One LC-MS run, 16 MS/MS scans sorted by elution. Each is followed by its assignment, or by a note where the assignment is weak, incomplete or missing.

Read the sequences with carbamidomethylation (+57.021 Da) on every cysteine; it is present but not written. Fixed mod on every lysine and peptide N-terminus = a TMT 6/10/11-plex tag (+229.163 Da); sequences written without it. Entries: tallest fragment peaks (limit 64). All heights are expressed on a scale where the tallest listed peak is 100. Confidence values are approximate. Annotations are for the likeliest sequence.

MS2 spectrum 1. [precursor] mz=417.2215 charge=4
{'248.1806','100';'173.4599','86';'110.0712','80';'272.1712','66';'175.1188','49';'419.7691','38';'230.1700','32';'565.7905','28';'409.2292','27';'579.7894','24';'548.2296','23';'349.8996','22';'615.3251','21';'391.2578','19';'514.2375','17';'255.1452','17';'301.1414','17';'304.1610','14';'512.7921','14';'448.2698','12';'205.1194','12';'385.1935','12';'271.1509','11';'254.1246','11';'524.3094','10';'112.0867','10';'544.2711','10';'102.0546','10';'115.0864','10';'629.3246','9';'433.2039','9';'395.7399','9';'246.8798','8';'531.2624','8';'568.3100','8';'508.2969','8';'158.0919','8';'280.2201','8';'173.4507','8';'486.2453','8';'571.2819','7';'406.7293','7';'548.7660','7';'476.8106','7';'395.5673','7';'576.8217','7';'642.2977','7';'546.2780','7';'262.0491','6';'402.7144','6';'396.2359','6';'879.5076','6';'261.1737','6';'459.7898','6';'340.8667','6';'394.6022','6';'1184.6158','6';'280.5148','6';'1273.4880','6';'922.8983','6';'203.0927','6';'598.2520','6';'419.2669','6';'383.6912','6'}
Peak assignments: [(175.1188, "y1"), (272.1712, "y2"), (409.2292, "y3"), (205.1194, "y3^2"), (508.2969, "y4"), (544.2711, "b7^2"), (579.7894, "b8^2"), (629.3246, "b9^2"), (158.0919, "y1-17"), (255.1452, "y2-17"), (571.2819, "b8-17^2"), (102.0546, "immonium E"), (110.0712, "immonium H"), (112.0867, "immonium R-17"), (230.1700, "intact tag")]
Hits:
#1 NRNEQESAVHPR (0.70)
#2 something else (0.30)

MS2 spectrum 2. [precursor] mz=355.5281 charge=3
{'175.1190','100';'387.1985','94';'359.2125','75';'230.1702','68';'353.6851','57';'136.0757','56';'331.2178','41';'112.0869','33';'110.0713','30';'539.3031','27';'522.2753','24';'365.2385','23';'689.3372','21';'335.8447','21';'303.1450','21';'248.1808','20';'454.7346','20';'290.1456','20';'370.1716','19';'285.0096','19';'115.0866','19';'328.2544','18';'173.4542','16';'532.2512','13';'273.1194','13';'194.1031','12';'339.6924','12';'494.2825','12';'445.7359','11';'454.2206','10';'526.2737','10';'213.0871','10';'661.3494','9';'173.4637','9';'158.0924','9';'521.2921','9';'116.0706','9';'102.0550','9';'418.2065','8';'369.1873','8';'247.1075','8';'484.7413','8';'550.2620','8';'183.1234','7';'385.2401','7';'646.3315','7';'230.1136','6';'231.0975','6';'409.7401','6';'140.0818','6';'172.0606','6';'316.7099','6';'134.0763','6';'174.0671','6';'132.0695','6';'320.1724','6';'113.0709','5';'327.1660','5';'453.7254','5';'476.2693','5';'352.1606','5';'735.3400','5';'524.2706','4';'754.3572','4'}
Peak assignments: -
Hits: unassigned

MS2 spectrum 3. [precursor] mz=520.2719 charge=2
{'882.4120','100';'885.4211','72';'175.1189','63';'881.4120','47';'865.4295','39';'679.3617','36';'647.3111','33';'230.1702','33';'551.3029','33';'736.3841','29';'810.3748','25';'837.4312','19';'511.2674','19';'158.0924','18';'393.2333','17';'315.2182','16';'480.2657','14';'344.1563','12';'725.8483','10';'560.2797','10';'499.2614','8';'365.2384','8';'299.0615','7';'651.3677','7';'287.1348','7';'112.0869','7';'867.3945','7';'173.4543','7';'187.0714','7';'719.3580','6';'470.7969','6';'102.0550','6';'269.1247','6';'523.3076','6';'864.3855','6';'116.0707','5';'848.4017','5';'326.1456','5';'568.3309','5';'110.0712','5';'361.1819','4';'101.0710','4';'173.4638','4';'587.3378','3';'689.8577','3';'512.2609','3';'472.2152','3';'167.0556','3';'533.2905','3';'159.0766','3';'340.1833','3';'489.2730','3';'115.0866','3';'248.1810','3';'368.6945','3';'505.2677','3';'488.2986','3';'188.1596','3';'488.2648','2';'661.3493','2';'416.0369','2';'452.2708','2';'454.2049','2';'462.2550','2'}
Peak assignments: [(175.1189, "y1"), (361.1819, "y3"), (560.2797, "y5"), (647.3111, "y6"), (393.2333, "b1"), (480.2657, "b2"), (551.3029, "b3"), (679.3617, "b4"), (736.3841, "b5"), (865.4295, "b6"), (158.0924, "y1-17"), (287.1348, "y2-17"), (344.1563, "y3-17"), (472.2152, "y4-17"), (462.2550, "b2-18"), (533.2905, "b3-18"), (661.3493, "b4-18"), (719.3580, "b5-17"), (848.4017, "b6-17"), (365.2384, "a1"), (452.2708, "a2"), (523.3076, "a3"), (651.3677, "a4"), (837.4312, "a6"), (511.2674, "precursor-18^2"), (159.0766, "internal SA"), (187.0714, "internal GE"), (101.0710, "immonium Q"), (102.0550, "immonium E"), (112.0869, "immonium R-17"), (230.1702, "intact tag")]
Hits:
#1 YSAQGER (0.99)

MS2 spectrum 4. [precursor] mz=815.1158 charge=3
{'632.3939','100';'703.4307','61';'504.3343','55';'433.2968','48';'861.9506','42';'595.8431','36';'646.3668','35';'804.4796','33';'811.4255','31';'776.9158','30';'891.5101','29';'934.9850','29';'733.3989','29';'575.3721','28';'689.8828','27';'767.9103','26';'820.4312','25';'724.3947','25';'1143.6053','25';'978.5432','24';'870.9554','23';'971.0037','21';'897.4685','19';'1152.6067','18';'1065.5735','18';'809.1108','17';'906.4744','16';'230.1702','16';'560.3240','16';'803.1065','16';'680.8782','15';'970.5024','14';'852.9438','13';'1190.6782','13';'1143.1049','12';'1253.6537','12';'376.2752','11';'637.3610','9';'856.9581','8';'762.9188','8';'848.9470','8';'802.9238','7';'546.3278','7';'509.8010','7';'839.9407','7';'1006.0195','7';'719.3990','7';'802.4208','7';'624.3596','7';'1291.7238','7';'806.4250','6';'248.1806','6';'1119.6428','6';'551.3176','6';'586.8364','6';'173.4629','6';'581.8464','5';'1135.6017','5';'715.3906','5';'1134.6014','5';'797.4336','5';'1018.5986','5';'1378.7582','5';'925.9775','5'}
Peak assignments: [(376.2752, "y1"), (433.2968, "y2"), (504.3343, "y3"), (575.3721, "y4"), (632.3939, "y5"), (703.4307, "y6"), (804.4796, "y7"), (891.5101, "y8"), (978.5432, "y9"), (1065.5735, "y10"), (1152.6067, "y11"), (1253.6537, "y12"), (1018.5986, "b6"), (509.8010, "b6^2"), (1119.6428, "b7"), (560.3240, "b7^2"), (1190.6782, "b8"), (595.8431, "b8^2"), (1291.7238, "b9"), (646.3668, "b9^2"), (1378.7582, "b10"), (689.8828, "b10^2"), (733.3989, "b11^2"), (776.9158, "b12^2"), (820.4312, "b13^2"), (870.9554, "b14^2"), (906.4744, "b15^2"), (934.9850, "b16^2"), (970.5024, "b17^2"), (1006.0195, "b18^2"), (1134.6014, "y11-18"), (551.3176, "b7-18^2"), (586.8364, "b8-18^2"), (637.3610, "b9-18^2"), (680.8782, "b10-18^2"), (724.3947, "b11-18^2"), (767.9103, "b12-18^2"), (811.4255, "b13-18^2"), (861.9506, "b14-18^2"), (897.4685, "b15-18^2"), (925.9775, "b16-18^2"), (809.1108, "precursor-18^3"), (230.1702, "intact tag"), (971.0037, "b17^2+i"), (1135.6017, "y11-18+i")]
Hits:
#1 KEGTGSTATSSSSTAGAAGK (0.99)

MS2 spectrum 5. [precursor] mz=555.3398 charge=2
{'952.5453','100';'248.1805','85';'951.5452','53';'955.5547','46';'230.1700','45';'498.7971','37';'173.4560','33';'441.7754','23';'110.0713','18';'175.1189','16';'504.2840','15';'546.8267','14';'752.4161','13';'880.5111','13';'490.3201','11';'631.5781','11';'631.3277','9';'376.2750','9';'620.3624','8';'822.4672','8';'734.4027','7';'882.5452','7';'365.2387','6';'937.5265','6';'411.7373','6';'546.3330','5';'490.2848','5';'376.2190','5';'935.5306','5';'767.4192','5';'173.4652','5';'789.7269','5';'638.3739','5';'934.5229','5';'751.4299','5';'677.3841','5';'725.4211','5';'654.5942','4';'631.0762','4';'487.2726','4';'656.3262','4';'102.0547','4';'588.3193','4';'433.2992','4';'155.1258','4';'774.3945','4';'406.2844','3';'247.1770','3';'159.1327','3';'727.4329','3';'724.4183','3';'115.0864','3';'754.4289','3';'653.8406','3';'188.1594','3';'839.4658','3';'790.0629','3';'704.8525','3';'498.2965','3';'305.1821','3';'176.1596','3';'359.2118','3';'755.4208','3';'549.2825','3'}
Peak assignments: [(175.1189, "y1"), (638.3739, "y6"), (767.4192, "y7"), (751.4299, "b5"), (376.2190, "b5^2"), (822.4672, "b6"), (411.7373, "b6^2"), (546.3330, "precursor-18^2"), (546.8267, "precursor-17^2"), (102.0547, "immonium E"), (110.0713, "immonium H"), (230.1700, "intact tag")]
Hits:
#1 LEHAAALR (0.90)

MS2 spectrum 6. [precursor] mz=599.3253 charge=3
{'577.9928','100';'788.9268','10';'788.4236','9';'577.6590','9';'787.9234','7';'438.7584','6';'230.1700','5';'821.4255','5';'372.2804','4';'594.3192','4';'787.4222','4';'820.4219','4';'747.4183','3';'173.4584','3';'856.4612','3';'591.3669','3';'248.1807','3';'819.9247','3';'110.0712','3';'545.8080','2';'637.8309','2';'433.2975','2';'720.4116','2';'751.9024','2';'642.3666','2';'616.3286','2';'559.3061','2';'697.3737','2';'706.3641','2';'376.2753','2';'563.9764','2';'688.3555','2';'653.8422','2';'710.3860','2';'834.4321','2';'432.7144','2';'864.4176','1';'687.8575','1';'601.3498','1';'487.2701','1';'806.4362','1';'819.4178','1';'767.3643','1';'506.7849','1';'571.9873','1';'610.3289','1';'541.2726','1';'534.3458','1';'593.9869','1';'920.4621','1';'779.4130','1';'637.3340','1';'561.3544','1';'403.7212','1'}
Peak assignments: [(376.2753, "y1"), (433.2975, "y2"), (534.3458, "y3"), (591.3669, "y4"), (720.4116, "y5"), (438.7584, "y6^2"), (545.8080, "y8^2"), (610.3289, "y9^2"), (653.8422, "y10^2"), (710.3860, "y11^2"), (706.3641, "b4"), (920.4621, "b6"), (487.2701, "y7-18^2"), (559.3061, "b3-18"), (642.3666, "b4-64"), (688.3555, "b4-18"), (787.4222, "b5-18"), (856.4612, "b6-64"), (577.9928, "precursor-64^3"), (230.1700, "intact tag")]
Hits:
#1 M[Oxidation]ISEVDREGTGK (0.90)

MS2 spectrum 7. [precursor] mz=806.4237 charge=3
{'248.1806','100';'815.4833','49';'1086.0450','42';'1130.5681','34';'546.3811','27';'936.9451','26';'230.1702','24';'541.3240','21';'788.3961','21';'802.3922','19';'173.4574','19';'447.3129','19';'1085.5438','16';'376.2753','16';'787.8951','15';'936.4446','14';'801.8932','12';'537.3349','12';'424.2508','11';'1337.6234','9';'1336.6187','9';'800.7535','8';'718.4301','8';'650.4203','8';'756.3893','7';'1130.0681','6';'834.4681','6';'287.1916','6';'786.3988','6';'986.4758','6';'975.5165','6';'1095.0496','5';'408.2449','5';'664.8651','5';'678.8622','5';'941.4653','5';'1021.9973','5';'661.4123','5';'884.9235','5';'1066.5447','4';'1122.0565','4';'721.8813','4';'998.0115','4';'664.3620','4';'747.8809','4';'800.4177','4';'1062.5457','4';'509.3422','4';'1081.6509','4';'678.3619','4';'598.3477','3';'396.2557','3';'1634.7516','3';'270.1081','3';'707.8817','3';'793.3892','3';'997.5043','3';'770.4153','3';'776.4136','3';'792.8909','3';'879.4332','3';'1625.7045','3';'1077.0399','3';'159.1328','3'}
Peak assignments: -
Hits: no peptide assigned

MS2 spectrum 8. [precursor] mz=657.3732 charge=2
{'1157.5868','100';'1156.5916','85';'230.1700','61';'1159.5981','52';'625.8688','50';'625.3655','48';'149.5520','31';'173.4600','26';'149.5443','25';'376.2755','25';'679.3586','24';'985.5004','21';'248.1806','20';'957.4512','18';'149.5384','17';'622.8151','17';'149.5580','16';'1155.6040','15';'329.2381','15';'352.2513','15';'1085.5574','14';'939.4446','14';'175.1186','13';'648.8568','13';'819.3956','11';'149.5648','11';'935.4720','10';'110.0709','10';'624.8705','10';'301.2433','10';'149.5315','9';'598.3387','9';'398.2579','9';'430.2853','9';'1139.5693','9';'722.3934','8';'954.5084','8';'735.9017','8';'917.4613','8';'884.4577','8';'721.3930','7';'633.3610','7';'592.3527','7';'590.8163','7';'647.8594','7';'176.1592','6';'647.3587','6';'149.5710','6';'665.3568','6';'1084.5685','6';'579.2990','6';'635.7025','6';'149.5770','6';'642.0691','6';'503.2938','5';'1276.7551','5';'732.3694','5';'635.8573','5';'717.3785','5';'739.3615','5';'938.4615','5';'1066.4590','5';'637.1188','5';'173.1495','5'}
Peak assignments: [(376.2755, "y1"), (592.3527, "y3"), (721.3930, "y4"), (884.4577, "y5"), (985.5004, "y6"), (329.2381, "b1"), (430.2853, "b2"), (722.3934, "b4"), (938.4615, "b6"), (301.2433, "a1"), (648.8568, "precursor-17^2"), (230.1700, "intact tag")]
Hits:
#1 VTYESEK (0.90)

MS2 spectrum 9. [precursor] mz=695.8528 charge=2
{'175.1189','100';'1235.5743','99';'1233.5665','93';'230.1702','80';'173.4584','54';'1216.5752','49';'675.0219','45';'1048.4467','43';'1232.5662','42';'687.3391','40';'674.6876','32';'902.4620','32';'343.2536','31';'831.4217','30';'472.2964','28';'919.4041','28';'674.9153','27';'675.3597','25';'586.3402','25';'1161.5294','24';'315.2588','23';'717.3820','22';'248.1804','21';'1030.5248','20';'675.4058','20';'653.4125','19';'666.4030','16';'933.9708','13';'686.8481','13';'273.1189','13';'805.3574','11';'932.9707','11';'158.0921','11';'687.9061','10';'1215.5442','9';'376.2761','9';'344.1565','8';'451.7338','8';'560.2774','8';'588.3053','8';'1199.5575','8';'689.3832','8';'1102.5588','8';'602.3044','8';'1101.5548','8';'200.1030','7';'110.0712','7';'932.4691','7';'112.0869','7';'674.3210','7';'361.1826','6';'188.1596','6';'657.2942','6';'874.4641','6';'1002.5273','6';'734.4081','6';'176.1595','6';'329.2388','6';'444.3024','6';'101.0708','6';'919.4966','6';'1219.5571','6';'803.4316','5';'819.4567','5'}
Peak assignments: [(175.1189, "y1"), (361.1826, "y3"), (560.2774, "y5"), (674.3210, "y6"), (805.3574, "y7"), (919.4041, "y8"), (1048.4467, "y9"), (343.2536, "b1"), (472.2964, "b2"), (586.3402, "b3"), (717.3820, "b4"), (831.4217, "b5"), (902.4620, "b6"), (1030.5248, "b7"), (1101.5548, "b8"), (1216.5752, "b9"), (158.0921, "y1-17"), (273.1189, "y2-17"), (344.1565, "y3-17"), (657.2942, "y6-17"), (1199.5575, "b9-17"), (315.2588, "a1"), (444.3024, "a2"), (689.3832, "a4"), (803.4316, "a5"), (874.4641, "a6"), (1002.5273, "a7"), (686.8481, "precursor-18^2"), (687.3391, "precursor-17^2"), (200.1030, "internal AQ"), (101.0708, "immonium Q"), (112.0869, "immonium R-17"), (230.1702, "intact tag"), (1102.5588, "b8+i")]
Hits:
#1 LENMNAQADR (0.99)

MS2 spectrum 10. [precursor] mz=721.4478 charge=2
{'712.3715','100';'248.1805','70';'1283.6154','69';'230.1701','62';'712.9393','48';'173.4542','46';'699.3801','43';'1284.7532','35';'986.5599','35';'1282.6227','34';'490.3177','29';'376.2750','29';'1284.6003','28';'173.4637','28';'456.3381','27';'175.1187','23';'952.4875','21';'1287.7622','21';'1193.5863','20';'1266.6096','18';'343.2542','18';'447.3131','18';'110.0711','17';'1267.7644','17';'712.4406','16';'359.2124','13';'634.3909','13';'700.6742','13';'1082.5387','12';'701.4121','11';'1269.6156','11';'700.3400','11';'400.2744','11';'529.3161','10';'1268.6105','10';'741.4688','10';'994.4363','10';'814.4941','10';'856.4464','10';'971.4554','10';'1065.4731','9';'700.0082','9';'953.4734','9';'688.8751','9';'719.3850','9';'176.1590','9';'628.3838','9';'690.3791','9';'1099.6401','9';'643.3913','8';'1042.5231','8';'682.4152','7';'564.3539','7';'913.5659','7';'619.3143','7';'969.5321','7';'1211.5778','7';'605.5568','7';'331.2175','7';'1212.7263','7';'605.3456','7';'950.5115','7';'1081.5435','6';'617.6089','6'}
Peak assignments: [(376.2750, "y1"), (564.3539, "y3"), (701.4121, "y4"), (814.4941, "y5"), (913.5659, "y6"), (359.2124, "b1"), (529.3161, "b3"), (628.3838, "b4"), (741.4688, "b5"), (331.2175, "a1"), (712.4406, "precursor-18^2"), (110.0711, "immonium H"), (230.1701, "intact tag")]
Hits:
#1 EGIVLHSTK (0.90)

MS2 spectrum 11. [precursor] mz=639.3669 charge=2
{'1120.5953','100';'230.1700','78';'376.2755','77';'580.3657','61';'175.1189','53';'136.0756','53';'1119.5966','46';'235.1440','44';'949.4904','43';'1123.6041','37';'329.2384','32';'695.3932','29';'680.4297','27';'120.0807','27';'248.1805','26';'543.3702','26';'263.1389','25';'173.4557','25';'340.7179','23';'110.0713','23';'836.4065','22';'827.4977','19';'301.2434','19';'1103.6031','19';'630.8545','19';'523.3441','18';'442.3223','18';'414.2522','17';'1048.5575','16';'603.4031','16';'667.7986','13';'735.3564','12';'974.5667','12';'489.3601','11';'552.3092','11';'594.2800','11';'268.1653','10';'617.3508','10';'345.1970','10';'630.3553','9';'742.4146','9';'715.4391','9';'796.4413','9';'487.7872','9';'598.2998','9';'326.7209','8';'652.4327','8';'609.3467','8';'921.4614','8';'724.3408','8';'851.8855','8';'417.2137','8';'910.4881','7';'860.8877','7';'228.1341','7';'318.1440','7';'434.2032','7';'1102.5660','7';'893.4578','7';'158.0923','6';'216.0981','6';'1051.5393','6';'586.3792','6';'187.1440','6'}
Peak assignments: [(175.1189, "y1"), (598.2998, "y4"), (735.3564, "y5"), (836.4065, "y6"), (949.4904, "y7"), (329.2384, "b1"), (442.3223, "b2"), (543.3702, "b3"), (680.4297, "b4"), (340.7179, "b4^2"), (827.4977, "b5"), (414.2522, "b5^2"), (974.5667, "b6"), (487.7872, "b6^2"), (1103.6031, "b7"), (552.3092, "b7^2"), (158.0923, "y1-17"), (434.2032, "y3-17"), (301.2434, "a1"), (652.4327, "a4"), (630.3553, "precursor-18^2"), (630.8545, "precursor-17^2"), (110.0713, "immonium H"), (120.0807, "immonium F"), (230.1700, "intact tag")]
Hits:
#1 VLTHFFER (0.99)

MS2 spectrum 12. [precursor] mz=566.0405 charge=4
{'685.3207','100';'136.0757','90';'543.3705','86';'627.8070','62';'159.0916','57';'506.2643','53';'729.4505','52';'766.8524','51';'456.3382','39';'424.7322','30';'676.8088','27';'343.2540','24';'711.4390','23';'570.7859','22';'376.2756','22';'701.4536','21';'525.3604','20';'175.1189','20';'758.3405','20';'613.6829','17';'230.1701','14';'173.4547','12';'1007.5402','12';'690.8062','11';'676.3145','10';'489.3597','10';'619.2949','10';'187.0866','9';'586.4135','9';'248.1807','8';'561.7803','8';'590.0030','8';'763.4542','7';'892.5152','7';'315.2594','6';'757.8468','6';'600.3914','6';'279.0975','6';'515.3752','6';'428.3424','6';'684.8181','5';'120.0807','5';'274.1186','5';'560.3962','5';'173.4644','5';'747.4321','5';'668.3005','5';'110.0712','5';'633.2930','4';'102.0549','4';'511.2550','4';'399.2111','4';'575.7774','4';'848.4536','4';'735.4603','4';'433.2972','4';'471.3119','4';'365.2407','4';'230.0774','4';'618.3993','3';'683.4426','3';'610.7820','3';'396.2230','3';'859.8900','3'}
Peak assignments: -
Hits: unidentified

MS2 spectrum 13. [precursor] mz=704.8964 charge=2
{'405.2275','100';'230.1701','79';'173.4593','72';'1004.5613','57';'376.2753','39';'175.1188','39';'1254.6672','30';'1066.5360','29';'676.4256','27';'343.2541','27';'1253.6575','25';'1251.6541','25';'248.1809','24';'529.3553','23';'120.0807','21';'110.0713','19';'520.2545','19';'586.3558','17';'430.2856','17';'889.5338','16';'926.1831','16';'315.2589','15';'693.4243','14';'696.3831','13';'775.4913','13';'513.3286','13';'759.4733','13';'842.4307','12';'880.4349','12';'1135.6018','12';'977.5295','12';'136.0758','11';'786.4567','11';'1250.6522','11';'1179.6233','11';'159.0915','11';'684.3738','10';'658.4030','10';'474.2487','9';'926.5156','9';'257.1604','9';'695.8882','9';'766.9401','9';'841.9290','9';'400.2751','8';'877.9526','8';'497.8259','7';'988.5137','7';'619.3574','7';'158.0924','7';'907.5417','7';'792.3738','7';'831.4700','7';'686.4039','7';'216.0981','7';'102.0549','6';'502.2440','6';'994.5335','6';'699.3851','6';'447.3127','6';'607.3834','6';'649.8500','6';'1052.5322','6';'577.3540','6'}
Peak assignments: -
Hits: no confident match

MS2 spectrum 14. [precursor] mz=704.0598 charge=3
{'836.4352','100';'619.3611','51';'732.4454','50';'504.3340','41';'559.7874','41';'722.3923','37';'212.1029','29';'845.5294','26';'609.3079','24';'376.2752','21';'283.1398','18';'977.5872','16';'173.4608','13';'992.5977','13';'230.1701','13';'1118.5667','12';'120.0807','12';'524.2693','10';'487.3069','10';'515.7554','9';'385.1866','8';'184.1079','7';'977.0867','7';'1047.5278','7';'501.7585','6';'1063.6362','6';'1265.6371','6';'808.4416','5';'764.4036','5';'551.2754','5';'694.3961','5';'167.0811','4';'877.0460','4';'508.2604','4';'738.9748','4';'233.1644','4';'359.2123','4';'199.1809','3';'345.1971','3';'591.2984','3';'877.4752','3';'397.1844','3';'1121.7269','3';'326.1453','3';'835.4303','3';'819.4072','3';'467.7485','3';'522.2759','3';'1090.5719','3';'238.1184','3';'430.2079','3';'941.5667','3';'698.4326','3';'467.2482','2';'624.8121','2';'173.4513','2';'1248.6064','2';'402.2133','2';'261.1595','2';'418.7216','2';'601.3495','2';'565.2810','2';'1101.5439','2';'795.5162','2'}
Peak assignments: [(376.2752, "y1"), (504.3340, "y2"), (619.3611, "y3"), (732.4454, "y4"), (845.5294, "y5"), (992.5977, "y6"), (1063.6362, "y7"), (345.1971, "b1"), (508.2604, "b2"), (609.3079, "b3"), (722.3923, "b4"), (836.4352, "b5"), (1047.5278, "b7"), (1118.5667, "b8"), (1265.6371, "b9"), (487.3069, "y2-17"), (601.3495, "y3-18"), (591.2984, "b3-18"), (819.4072, "b5-17"), (1101.5439, "b8-17"), (1248.6064, "b9-17"), (694.3961, "a4"), (808.4416, "a5"), (1090.5719, "a8"), (184.1079, "internal NP-28"), (212.1029, "internal NP"), (233.1644, "internal FL-28"), (261.1595, "internal FL"), (283.1398, "internal PNA"), (326.1453, "internal NPN"), (397.1844, "internal NPNA"), (430.2079, "internal PNAF"), (120.0807, "immonium F"), (230.1701, "intact tag")]
Hits:
#1 DYTINPNAFLLDQK (0.99)

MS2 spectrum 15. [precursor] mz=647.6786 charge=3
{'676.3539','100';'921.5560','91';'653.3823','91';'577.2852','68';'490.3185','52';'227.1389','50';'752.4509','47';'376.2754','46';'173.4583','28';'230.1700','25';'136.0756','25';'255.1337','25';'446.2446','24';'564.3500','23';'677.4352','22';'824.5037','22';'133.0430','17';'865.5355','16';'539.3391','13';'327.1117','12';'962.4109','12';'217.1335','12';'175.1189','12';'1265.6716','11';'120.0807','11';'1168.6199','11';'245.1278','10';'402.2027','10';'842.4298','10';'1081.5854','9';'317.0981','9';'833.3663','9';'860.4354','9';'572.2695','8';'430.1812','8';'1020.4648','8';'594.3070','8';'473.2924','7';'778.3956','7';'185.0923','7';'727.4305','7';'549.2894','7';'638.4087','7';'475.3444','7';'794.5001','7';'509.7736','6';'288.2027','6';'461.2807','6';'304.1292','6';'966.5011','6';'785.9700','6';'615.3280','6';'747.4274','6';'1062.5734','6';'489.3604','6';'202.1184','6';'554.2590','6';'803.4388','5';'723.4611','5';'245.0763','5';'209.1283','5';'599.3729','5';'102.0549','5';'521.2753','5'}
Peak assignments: [(175.1189, "y1"), (288.2027, "y2"), (564.3500, "y4"), (677.4352, "y5"), (824.5037, "y6"), (921.5560, "y7"), (461.2807, "y7^2"), (1081.5854, "y8"), (1168.6199, "y9"), (1265.6716, "y10"), (446.2446, "b2"), (577.2852, "b3"), (676.3539, "b4"), (860.4354, "b6"), (1020.4648, "b7"), (842.4298, "b6-18"), (549.2894, "a3"), (185.0923, "internal PS"), (217.1335, "internal PF-28"), (245.1278, "internal PF"), (521.2753, "internal PFIY"), (102.0549, "immonium E"), (120.0807, "immonium F"), (133.0430, "immonium C(cam)"), (136.0756, "immonium Y"), (230.1700, "intact tag")]
Hits:
#1 SEMVPSCPFIYIIR (0.99)

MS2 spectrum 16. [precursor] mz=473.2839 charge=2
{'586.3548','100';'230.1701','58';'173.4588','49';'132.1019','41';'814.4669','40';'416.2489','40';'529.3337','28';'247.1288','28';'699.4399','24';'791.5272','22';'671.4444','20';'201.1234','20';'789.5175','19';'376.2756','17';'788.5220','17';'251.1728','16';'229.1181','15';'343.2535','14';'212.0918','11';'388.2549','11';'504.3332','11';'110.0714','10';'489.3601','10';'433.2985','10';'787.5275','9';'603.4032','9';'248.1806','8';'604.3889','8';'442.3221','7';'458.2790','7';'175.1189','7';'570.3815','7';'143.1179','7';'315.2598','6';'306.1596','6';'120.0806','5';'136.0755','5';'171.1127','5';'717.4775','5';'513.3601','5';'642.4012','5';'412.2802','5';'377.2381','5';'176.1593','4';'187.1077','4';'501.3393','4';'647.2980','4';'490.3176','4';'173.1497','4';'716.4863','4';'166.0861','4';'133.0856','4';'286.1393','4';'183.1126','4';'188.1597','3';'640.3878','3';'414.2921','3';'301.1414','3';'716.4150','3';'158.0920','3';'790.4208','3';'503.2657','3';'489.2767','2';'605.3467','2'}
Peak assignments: -
Hits: unassigned

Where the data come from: Derived from Homo sapiens. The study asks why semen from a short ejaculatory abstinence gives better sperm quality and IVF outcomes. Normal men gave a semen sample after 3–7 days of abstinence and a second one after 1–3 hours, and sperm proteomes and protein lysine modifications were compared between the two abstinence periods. Conditions of this sample: material: sperm from semen; clinical group: normal. Proteins were proteolysed with trypsin. Instrument and fragmentation method: Orbitrap Fusion, HCD.